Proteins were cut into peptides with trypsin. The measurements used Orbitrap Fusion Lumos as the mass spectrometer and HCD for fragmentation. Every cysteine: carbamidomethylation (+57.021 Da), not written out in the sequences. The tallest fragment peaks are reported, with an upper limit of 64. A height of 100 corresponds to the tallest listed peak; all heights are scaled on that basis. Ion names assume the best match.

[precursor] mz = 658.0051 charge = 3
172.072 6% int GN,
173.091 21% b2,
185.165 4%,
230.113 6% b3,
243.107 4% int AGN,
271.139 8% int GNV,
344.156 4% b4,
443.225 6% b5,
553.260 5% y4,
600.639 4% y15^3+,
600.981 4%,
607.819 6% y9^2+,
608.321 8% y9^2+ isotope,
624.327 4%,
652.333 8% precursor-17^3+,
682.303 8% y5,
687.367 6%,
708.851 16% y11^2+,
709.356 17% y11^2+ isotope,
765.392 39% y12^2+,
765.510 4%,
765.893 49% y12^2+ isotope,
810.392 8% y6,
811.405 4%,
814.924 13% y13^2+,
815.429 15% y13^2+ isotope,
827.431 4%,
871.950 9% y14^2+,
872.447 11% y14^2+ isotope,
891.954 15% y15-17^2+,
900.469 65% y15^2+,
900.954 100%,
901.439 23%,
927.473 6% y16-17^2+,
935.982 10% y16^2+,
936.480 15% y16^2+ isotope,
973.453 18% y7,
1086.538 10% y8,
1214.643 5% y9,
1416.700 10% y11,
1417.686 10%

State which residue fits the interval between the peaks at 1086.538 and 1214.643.
Between the peaks lies a gap of 128.105, matching lysine (K), for which the residue mass is 128.095.

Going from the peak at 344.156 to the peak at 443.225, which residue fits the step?
The interval measures 99.069 and matches valine (V), residue mass 99.068.

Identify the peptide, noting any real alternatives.
TAGNVLSDKLYKENYEK (confidence 99%)